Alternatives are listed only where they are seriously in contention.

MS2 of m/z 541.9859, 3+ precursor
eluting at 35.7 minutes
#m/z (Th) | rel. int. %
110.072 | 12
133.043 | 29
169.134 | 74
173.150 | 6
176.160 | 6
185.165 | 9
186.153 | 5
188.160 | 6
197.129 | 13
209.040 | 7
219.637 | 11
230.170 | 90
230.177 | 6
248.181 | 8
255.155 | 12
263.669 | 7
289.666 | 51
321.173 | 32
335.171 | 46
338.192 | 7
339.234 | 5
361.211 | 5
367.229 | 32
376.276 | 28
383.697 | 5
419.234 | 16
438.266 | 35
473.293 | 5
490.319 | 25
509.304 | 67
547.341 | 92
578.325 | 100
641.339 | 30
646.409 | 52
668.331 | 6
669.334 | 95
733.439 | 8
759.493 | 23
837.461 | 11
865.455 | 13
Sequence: [+229.1629]-HAAC[+57.0215]PVLVGNK[+229.1629]
Reliability: near certain
Alternative assignments: nothing close
Theoretical neutral mass: 1622.9332 Da
Precursor error: +1.6 ppm
Intensity explained: 74%
Bonds covered: 10 of 10
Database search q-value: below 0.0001
Source protein: Prolyl 4-hydroxylase subunit alpha-1 (P4HA1, P13674)
Marked peaks: {"immonium H": 110.07, "immonium C(cam)": 133.04, "int(PV-CO)": 169.13, "int(PV)": 197.13, "b2²⁺": 219.64, "intact tag": 230.17, "b3²⁺": 255.16, "b4²⁺": 335.17, "a1": 339.23, "b1": 367.23, "y1": 376.28, "b5²⁺": 383.70, "b2": 438.27, "y2-NH3": 473.29, "y2": 490.32, "b3": 509.30, "y3": 547.34, "a4": 641.34, "y4": 646.41, "b4": 669.33, "y5": 759.49, "a6": 837.46, "b6": 865.46}

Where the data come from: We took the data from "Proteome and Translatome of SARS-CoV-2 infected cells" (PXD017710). The specimen is from Homo sapiens. The digestion used trypsin. Acquired on Q Exactive HF with HCD.